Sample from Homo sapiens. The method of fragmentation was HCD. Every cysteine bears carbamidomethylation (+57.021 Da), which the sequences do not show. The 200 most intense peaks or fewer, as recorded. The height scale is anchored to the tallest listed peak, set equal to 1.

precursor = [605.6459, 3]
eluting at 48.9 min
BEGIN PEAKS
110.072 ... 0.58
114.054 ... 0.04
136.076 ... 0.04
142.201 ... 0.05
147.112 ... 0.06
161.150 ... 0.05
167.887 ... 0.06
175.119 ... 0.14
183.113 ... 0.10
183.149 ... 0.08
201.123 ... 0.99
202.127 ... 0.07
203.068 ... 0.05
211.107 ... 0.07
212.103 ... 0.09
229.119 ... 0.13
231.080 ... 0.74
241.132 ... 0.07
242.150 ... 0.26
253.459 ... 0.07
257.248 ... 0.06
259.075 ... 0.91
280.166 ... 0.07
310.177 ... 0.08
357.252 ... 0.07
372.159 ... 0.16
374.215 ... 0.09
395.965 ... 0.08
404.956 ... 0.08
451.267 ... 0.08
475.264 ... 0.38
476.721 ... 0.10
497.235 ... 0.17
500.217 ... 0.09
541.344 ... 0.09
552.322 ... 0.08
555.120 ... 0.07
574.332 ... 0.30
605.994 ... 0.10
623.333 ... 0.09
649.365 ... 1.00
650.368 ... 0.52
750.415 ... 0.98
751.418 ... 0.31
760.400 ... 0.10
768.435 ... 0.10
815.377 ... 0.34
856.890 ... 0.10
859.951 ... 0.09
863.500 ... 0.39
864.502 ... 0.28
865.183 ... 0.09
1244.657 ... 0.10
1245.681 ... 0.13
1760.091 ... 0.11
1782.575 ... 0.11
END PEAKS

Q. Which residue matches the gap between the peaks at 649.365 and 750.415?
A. The gap amounts to 101.050; the matching residue is threonine (T) at residue mass 101.048.

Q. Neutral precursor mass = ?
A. The neutral mass is 1813.916 Da, from (m/z − 1.00728) × 3.

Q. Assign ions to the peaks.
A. imm. H = 110.072, imm. Y = 136.076, y(1) = 175.119, y(3) = 451.267, b(8)++ = 476.721, b(4) = 500.217, y(5) = 649.365, y(5) iso1 = 650.368, y(6) = 750.415, y(6) iso1 = 751.418, b(7) = 815.377, y(7) = 863.500, y(7) iso1 = 864.502

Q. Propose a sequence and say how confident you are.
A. PCLQ[Deamidated]APFHLTPTLYR (99%)

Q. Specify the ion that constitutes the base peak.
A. m/z 649.365: y(5), the last 5 residues (PTLYR), charge 1+.